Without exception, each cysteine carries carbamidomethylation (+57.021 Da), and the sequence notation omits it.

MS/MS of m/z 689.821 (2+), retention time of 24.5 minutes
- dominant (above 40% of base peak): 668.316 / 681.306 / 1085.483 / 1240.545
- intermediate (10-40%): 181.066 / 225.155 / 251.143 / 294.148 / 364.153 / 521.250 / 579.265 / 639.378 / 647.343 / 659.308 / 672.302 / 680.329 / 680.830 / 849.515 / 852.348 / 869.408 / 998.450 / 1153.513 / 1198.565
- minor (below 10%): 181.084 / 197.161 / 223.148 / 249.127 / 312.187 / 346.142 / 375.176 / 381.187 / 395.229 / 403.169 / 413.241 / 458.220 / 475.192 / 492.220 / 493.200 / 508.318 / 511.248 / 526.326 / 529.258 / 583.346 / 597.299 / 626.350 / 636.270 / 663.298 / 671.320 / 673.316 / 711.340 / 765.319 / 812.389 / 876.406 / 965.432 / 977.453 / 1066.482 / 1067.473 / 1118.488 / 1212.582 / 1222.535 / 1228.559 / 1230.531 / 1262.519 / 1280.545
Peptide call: [Carbamyl]-HLSEGTNSYATR (0.99)
PTMs: carbamylation on the N-terminus | Backbone bonds with an ion: 7 of 11 | Source protein: MORC family CW-type zinc finger protein 3 (MORC3, Q14149) | Protein positions: 512-523
Labelled peaks:
- 381.187: b3
- 492.220: b4-H2O
- 597.299: y5
- 681.306: precursor-NH3 2+
- 711.340: y6
- 765.319: b7-NH3
- 812.389: y7
- 852.348: b8-NH3
- 869.408: y8
- 998.450: y9
- 1067.473: y10-H2O
- 1085.483: y10
- 1198.565: y11

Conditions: Organism(s): Homo sapiens. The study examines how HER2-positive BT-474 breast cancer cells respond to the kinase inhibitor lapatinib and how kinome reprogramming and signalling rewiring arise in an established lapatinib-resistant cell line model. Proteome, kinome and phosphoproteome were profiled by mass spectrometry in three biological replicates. Recorded for this sample: strain: BT-474; material: cultured breast cancer cells; extract: full proteome, hydrophilic strong anion exchange fractionation; fraction: 7. The digesting enzyme was trypsin. Method used for fragmentation: HCD.